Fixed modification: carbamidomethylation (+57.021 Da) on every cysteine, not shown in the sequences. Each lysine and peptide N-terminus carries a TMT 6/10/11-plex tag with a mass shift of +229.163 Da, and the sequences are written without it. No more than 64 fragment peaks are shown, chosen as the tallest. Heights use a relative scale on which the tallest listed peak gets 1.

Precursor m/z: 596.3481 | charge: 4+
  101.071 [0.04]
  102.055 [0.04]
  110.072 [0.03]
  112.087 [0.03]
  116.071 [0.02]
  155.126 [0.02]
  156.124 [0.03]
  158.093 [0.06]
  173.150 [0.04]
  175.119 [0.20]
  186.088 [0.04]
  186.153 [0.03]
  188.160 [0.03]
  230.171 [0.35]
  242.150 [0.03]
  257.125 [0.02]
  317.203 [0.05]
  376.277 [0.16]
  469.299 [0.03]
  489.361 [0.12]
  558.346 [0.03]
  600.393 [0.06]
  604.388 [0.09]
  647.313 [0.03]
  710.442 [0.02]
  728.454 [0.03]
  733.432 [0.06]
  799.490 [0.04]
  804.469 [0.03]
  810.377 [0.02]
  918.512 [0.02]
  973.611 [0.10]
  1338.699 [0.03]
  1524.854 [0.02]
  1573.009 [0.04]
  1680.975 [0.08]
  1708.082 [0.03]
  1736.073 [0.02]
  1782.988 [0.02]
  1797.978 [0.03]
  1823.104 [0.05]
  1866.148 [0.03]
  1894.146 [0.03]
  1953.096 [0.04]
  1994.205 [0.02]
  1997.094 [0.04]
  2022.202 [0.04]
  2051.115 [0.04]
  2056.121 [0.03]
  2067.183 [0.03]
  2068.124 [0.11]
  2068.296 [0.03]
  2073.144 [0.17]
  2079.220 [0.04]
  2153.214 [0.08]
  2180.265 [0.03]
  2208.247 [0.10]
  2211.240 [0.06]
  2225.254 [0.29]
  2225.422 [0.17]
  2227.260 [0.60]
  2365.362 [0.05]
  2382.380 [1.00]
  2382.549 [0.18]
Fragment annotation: y1 +R = 175.119, y6 = 647.313, y7 +Y = 810.377, y10 +GNK = 1338.699, y12 +SK = 1782.988, y14 +GL = 1953.096, b1 +S = 317.203, b4 +LGL = 600.393, b9 = 1573.009, b10 +Y = 1736.073, b11 +S = 1823.104, b12 +A = 1894.146, b13 +Q = 2022.202, b14 +G = 2079.220, b15 +E = 2208.247, y1-NH3 = 158.093, b3-H2O = 469.299, a10 = 1708.082, a12 = 1866.148, a13 = 1994.205, a15 = 2180.265, p = 2382.380, immonium Q = 101.071, immonium E = 102.055, immonium R-NH3 = 112.087, tag ion = 230.171
Ranked matches:
- SLGLSKGNKYSAQGER - very high, 99%
Mods: only the fixed ones
Monoisotopic mass: 2381.3635 Da
Precursor error: -0.1 ppm
Intensity explained: 45%
Bond coverage: 11 of 15
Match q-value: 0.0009
From protein: Eukaryotic translation elongation factor 1 epsilon-1 (EEF1E1, O43324)
Position in protein: 13-28
Protein's organism: Homo sapiens
Precursor neutral mass: 2381.363 Da
Order taken from the database: G3-L4, S5-K6, G7-K9

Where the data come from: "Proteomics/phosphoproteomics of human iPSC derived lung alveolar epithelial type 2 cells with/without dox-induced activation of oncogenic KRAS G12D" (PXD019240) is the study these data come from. In terms of species, the sample is from Homo sapiens. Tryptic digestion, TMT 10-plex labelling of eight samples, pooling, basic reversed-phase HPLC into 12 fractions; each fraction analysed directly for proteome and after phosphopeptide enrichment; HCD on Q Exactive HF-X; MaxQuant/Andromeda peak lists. Sample conditions: strain: iPSC line with NKX2-1 GFP and SFTPC tdTomato reporters; material: iPSC-derived alveolar epithelial type 2 cells; genotype: doxycycline-inducible KRAS G12D in AAVS1; extract: whole proteome; tmt mix: doxycycline vs vehicle. Digestion: trypsin. MS instrument: Q Exactive HF-X. Processing: isotope clusters collapsed and converted to charge 1; other peaks left as measured.